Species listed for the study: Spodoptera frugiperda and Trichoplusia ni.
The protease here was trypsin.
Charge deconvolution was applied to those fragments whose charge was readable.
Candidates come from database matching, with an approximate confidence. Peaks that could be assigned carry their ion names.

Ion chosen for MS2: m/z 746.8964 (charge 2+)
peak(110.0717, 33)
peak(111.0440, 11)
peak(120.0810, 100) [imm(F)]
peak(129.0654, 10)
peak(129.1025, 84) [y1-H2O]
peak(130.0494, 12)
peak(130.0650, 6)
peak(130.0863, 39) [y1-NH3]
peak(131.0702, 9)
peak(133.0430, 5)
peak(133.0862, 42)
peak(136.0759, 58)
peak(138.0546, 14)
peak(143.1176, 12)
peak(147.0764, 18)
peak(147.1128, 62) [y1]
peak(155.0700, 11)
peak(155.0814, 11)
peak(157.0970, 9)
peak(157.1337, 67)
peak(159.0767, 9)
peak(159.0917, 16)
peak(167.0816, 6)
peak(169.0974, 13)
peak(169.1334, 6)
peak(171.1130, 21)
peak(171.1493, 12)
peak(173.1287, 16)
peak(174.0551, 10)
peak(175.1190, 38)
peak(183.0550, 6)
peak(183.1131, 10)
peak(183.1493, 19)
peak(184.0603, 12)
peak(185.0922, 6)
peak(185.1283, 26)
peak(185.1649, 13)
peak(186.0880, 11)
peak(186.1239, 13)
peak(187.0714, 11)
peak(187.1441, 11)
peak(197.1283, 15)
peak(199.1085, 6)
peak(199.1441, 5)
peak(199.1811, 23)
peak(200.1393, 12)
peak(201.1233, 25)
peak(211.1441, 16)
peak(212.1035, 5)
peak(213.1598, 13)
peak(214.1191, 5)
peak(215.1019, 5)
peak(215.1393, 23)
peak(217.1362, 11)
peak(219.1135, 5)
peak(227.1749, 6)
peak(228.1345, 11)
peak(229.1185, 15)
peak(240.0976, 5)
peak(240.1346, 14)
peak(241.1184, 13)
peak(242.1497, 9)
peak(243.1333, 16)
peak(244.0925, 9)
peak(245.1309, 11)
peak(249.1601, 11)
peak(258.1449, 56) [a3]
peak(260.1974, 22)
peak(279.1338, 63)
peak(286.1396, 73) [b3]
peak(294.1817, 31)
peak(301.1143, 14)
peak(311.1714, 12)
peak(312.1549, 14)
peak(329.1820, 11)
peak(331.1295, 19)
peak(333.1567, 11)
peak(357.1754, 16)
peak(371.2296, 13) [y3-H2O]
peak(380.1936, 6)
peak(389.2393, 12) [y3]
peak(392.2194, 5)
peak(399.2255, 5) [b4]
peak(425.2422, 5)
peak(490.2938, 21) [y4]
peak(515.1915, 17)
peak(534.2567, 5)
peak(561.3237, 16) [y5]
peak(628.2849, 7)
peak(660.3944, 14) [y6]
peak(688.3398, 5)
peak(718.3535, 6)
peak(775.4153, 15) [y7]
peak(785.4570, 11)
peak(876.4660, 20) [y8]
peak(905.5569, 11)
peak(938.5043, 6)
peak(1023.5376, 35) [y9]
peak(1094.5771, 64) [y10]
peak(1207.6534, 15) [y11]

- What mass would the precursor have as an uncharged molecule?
  1491.778 Da = 2 × (m/z − 1.00728).

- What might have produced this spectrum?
  DGIIAFTDVATLEK (very high, 98%)

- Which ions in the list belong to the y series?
  y1, y3, y4, y5, y6, y7, y8, y9, y10 and y11.